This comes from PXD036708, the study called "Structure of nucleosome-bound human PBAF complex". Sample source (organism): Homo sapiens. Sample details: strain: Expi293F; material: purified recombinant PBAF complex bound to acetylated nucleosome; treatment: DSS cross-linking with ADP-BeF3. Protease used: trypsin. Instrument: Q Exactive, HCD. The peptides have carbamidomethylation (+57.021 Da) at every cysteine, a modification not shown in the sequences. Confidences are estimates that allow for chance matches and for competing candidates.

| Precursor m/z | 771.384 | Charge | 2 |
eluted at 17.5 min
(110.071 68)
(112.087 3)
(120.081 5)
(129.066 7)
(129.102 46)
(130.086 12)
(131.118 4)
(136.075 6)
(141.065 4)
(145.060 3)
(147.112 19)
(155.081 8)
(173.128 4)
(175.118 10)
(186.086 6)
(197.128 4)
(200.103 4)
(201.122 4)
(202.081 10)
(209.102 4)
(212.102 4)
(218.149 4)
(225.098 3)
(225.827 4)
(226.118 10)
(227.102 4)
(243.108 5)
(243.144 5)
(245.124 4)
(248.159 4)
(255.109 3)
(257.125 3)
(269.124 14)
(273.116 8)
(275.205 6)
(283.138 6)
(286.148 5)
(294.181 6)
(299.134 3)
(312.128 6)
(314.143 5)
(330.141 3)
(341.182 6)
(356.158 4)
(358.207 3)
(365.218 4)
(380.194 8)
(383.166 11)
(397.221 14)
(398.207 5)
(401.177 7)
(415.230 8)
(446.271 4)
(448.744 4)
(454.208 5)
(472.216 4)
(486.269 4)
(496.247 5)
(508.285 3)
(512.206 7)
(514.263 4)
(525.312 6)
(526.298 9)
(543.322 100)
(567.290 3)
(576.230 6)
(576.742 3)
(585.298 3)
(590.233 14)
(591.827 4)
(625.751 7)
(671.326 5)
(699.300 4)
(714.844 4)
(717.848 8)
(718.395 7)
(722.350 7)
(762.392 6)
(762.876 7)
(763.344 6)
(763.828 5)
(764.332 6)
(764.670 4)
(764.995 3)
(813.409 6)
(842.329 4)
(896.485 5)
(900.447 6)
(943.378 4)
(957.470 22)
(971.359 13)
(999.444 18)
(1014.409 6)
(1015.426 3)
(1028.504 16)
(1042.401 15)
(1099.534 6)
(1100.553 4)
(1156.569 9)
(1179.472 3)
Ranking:
1) LSGGAGAAGGGGADPGNKK | very high, 99%
Modifications: none; Chemical formula: C62H104N22O24; Theoretical neutral mass: 1540.7594 Da; Matched intensity: 46%; Backbone bonds with an ion: 11 of 18; From protein: Transcriptional repressor protein YY1 (YY1, P25490); Protein's organism: Homo sapiens; Peptide ends: one end was not made by the enzyme
Identified fragments:
129.102  y1-H2O
130.086  y1-NH3
147.112  y1
173.128  a2
186.086  internal GGA
200.103  internal AGA
201.122  b2
202.081  internal SGG
243.108  internal GGAG
257.125  internal GAGA
269.124  internal PGN
273.116  internal SGGA
275.205  y2
397.221  internal PGNK
446.271  y4
496.247  b7-H2O
514.263  b7
526.298  y5-NH3
543.322  y5
567.290  b8-H2O
585.298  b8
671.326  y17++
714.844  y18++
762.876  prec-NH3++
900.447  y10
957.470  y11
999.444  b14
1028.504  y12
1099.534  y13
1156.569  y14